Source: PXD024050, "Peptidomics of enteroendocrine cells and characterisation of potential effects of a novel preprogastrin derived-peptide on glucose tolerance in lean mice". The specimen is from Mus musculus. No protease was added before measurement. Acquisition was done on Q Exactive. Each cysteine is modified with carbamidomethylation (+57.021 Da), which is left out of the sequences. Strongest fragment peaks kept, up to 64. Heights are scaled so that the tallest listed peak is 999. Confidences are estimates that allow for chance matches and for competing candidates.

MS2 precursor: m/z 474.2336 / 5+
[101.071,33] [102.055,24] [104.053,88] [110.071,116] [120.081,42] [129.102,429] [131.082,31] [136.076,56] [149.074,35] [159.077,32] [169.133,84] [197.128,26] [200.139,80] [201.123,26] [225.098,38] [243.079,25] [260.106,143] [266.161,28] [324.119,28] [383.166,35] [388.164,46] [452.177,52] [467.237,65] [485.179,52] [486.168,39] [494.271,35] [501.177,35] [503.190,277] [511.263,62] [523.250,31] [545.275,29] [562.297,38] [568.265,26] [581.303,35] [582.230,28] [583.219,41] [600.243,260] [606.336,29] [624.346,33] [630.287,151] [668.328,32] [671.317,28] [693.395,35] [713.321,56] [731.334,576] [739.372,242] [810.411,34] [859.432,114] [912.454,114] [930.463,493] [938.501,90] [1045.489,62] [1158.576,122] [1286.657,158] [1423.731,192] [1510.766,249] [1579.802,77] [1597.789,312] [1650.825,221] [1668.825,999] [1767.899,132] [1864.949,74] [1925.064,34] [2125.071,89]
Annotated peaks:
| m/z | ion |
|---|---|
| 630.29 | y4 |
| 731.33 | y5 +T |
| 859.43 | y6 +K |
| 930.46 | y7 +A |
| 1045.49 | y8 +D |
| 523.25 | y8(2+) |
| 1158.58 | y9 +I |
| 1423.73 | y11 +HK |
| 1510.77 | y12 +S |
| 1597.79 | y13 +S |
| 1668.83 | y14 +A |
| 1767.90 | y15 +V |
| 1864.95 | y16 +P |
| 260.11 | b2 +MQ |
| 388.16 | b3 +Q |
| 503.19 | b4 +D |
| 600.24 | b5 +P |
| 713.32 | y5-H2O |
| 912.45 | y7-H2O |
| 1650.83 | y14-H2O |
| 243.08 | b2-NH3 |
| 485.18 | b4-H2O |
| 486.17 | b4-NH3 |
| 582.23 | b5-H2O |
| 583.22 | b5-NH3 |
| 131.08 | int. AS-CO |
| 159.08 | int. AS |
| 169.13 | int. PV-CO |
| 197.13 | int. PV |
| 200.14 | int. AK |
| 225.10 | int. SH |
| 266.16 | int. HK |
| 383.17 | int. ASSH |
| 494.27 | int. HKID |
| 101.07 | imm. Q |
| 102.06 | imm. E |
| 104.05 | imm. M |
| 110.07 | imm. H |
| 136.08 | imm. Y |
Shortlist: {"MQQDPVASSHKIDAKTYREY": "firm, 99%"}
Molecular formula: C102H159N29O34S; Precursor error: -0.4 ppm; Cleavages seen: 14 of 19; Protein: Glutathione S-transferase omega-1 (Gsto1, O09131); Residues: 205-224; Organism: Mus musculus; Neutral mass: 2366.132 Da; Residues the ladder does not order: M1-Q2, H10-K11, Y17-Y20